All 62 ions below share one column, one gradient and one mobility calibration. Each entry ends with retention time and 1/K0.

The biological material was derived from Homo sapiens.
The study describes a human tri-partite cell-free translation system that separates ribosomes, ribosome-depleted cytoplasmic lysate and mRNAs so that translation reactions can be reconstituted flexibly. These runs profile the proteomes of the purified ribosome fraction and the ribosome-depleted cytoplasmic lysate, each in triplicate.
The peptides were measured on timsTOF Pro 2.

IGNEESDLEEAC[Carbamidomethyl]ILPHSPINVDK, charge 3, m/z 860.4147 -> 1/K0 1.052, RT 77.0 min
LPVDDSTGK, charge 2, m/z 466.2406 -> 1/K0 0.793, RT 19.8 min
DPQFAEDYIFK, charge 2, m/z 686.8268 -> 1/K0 0.975, RT 80.3 min
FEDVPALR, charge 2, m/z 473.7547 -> 1/K0 0.868, RT 53.1 min
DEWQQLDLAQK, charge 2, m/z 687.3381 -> 1/K0 1.040, RT 52.8 min
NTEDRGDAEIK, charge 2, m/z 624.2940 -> 1/K0 0.903, RT 9.9 min
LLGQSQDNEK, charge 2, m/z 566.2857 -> 1/K0 0.879, RT 16.6 min
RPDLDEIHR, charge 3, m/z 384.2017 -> 1/K0 0.702, RT 21.3 min
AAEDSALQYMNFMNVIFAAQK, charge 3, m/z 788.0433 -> 1/K0 0.972, RT 105.1 min
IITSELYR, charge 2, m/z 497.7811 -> 1/K0 0.850, RT 47.0 min
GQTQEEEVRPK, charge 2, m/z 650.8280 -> 1/K0 0.944, RT 10.0 min
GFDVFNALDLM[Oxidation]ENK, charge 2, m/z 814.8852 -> 1/K0 1.060, RT 97.8 min
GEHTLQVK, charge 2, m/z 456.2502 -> 1/K0 0.805, RT 11.5 min
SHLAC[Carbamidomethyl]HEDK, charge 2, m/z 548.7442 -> 1/K0 0.847, RT 4.6 min
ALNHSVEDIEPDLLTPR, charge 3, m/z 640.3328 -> 1/K0 0.928, RT 71.1 min
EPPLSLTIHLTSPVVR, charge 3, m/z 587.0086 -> 1/K0 0.885, RT 85.3 min
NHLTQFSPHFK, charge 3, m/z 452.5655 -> 1/K0 0.745, RT 36.5 min
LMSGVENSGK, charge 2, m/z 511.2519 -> 1/K0 0.811, RT 18.7 min
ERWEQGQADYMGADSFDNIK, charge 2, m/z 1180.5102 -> 1/K0 1.241, RT 63.3 min
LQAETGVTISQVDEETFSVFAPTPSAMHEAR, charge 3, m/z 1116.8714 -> 1/K0 1.132, RT 94.7 min
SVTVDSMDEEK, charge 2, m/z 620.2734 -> 1/K0 0.905, RT 28.2 min
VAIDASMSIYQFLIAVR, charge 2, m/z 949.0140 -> 1/K0 1.106, RT 105.2 min
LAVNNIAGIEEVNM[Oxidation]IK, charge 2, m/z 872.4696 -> 1/K0 1.089, RT 77.7 min
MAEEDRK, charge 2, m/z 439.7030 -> 1/K0 0.763, RT 4.6 min
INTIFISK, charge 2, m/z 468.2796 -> 1/K0 0.780, RT 56.6 min
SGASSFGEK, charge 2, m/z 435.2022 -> 1/K0 0.747, RT 12.2 min
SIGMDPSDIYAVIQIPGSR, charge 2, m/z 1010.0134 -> 1/K0 1.176, RT 104.2 min
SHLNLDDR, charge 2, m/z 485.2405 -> 1/K0 0.820, RT 16.6 min
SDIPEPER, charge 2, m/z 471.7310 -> 1/K0 0.795, RT 25.8 min
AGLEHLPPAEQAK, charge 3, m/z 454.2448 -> 1/K0 0.715, RT 30.9 min
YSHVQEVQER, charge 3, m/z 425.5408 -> 1/K0 0.734, RT 12.6 min
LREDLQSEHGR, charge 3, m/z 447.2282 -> 1/K0 0.763, RT 11.2 min
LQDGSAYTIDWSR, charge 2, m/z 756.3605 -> 1/K0 1.020, RT 62.7 min
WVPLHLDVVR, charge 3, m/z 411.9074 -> 1/K0 0.811, RT 74.4 min
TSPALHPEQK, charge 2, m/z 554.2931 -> 1/K0 0.869, RT 12.3 min
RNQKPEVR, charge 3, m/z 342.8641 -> 1/K0 0.714, RT 6.6 min
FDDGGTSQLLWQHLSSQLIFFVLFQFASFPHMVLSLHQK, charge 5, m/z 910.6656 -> 1/K0 1.012, RT 106.8 min
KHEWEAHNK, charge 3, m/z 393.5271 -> 1/K0 0.669, RT 7.9 min
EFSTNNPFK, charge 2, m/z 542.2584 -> 1/K0 0.842, RT 47.0 min
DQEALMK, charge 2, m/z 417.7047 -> 1/K0 0.767, RT 22.0 min
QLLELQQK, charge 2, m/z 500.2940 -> 1/K0 0.843, RT 44.8 min
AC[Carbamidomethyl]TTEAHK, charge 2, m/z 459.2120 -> 1/K0 0.775, RT 1.0 min
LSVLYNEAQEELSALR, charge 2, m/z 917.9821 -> 1/K0 1.107, RT 90.9 min
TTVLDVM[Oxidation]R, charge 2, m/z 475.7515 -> 1/K0 0.803, RT 36.9 min
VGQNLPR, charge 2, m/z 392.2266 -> 1/K0 0.721, RT 18.0 min
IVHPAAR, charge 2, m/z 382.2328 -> 1/K0 0.781, RT 25.1 min
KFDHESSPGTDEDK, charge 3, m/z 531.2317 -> 1/K0 0.775, RT 9.7 min
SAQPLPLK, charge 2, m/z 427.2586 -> 1/K0 0.749, RT 36.8 min
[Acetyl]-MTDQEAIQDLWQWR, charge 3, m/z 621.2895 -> 1/K0 0.784, RT 91.5 min
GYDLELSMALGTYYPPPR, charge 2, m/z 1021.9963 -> 1/K0 1.153, RT 99.6 min
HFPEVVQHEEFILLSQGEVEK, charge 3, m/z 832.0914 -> 1/K0 1.035, RT 81.8 min
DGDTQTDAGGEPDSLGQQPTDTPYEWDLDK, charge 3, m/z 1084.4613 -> 1/K0 1.075, RT 78.7 min
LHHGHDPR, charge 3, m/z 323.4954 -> 1/K0 0.654, RT 1.5 min
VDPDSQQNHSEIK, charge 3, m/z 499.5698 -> 1/K0 0.740, RT 12.5 min
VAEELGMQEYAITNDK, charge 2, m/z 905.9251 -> 1/K0 1.094, RT 63.0 min
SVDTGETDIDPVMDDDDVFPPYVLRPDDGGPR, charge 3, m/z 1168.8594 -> 1/K0 1.097, RT 99.4 min
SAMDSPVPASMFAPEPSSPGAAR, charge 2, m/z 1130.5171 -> 1/K0 1.201, RT 79.5 min
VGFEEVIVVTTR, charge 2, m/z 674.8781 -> 1/K0 0.961, RT 82.1 min
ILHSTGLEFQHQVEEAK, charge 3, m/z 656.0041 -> 1/K0 0.930, RT 43.7 min
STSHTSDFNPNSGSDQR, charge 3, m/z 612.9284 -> 1/K0 0.781, RT 14.8 min
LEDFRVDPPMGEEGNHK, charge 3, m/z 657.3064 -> 1/K0 0.843, RT 49.4 min
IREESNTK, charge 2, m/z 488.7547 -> 1/K0 0.809, RT 4.1 min